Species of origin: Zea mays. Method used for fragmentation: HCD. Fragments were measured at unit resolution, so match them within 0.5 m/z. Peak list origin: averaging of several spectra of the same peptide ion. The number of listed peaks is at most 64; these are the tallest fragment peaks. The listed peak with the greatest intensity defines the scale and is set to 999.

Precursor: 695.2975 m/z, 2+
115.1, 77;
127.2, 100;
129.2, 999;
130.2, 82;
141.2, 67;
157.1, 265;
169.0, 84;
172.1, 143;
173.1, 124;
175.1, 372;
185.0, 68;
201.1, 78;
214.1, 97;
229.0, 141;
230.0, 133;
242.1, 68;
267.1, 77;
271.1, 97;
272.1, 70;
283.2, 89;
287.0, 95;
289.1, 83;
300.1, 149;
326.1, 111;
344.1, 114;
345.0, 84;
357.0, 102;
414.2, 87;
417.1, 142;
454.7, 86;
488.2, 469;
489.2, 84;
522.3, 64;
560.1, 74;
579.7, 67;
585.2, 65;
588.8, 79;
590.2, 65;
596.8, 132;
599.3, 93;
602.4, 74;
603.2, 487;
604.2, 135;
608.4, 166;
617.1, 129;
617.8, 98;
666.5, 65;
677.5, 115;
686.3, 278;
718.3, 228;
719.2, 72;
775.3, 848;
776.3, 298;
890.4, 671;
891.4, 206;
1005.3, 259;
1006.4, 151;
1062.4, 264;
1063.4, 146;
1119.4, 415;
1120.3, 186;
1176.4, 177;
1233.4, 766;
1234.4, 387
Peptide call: GVGGGGDDGDDAELR
Est. probability: 0.99
Modifications: none
Elemental formula: C53H84N18O26
Calculated monoisotopic mass: 1388.5804 Da
Intensity explained: 75%
Bonds covered: 12 of 14
Order not shown by the fragments: G1-V2, E13-L14
Fragment assignments: a2 = 129.2, y7 = 775.3, y13 = 1233.4, y8 = 890.4, y5 = 603.2, y4 = 488.2, y11 = 1119.4, y13 isotope = 1234.4, y1 = 175.1, y7 isotope = 776.3, p-H2O 2+ = 686.3, b2 = 157.1, y10 = 1062.4, y9 = 1005.3, y6 = 718.3, y8 isotope = 891.4, y11 isotope = 1120.3, y12 = 1176.4, y9 isotope = 1006.4, a5 = 300.1, y10 isotope = 1063.4, y3 = 417.1, y5 isotope = 604.2, y13 2+ = 617.1, b3 = 214.1, b4 = 271.1, y4 isotope = 489.2, y12 2+ = 588.8, y11 2+ = 560.1, y6 isotope = 719.2, y12-H2O 2+ = 579.7, y5-H2O = 585.2